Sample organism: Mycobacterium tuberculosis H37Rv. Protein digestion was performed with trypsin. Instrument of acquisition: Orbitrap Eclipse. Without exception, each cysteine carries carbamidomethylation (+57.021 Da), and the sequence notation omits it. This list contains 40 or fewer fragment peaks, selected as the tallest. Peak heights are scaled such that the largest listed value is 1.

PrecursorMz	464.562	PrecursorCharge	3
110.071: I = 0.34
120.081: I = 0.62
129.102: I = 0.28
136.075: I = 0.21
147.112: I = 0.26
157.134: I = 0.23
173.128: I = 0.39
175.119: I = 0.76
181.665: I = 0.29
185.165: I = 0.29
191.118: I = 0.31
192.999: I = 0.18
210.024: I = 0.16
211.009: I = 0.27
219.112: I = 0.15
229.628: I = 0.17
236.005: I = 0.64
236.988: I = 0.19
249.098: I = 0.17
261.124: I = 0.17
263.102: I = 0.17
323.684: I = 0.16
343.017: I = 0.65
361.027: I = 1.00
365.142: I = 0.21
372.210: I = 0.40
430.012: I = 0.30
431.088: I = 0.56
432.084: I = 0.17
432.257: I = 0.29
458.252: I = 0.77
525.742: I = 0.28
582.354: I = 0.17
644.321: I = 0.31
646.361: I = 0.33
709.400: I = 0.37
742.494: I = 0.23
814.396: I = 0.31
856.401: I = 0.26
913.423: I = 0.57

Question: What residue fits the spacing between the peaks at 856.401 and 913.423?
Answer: Difference 57.022, in line with glycine (G) (residue mass 57.021).

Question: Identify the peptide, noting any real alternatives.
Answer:
1) LVEHGPDGEPWR | 0.99

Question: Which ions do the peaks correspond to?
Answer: imm H 110.071, y1 175.119, a2 185.165, y3++ 229.628, y3 458.252, y9++ 525.742, y5 644.321, y7 856.401, y8 913.423

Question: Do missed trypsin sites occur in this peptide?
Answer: Zero.

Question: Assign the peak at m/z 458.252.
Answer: m/z 458.252 is labelled y3, which refers to the last 3 residues (PWR), charge 1+.